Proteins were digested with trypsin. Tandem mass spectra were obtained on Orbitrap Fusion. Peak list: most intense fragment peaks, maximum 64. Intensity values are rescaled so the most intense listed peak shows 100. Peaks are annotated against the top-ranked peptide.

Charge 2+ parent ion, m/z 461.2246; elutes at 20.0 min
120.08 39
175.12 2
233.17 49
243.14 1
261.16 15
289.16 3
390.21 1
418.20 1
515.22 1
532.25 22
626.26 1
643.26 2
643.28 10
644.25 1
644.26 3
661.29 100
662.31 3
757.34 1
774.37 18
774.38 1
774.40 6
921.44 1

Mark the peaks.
{"661.29": "y6", "233.17": "a2", "120.08": "F immonium", "532.25": "y5", "774.37": "y7", "261.16": "b2", "643.28": "y6-H2O", "644.26": "y6-NH3", "175.12": "y1", "921.44": "parent", "515.22": "y5-NH3", "390.21": "b3", "757.34": "y7-NH3"}

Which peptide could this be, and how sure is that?
FIEADNGR
Probability: 99%

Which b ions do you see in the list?
b2 and b3.

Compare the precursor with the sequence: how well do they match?
Against the calculated m/z of 461.2249, the error is -0.6 ppm.

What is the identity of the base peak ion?
m/z 661.29 is assigned as y6, that is, the last 6 residues (EADNGR), charge 1+.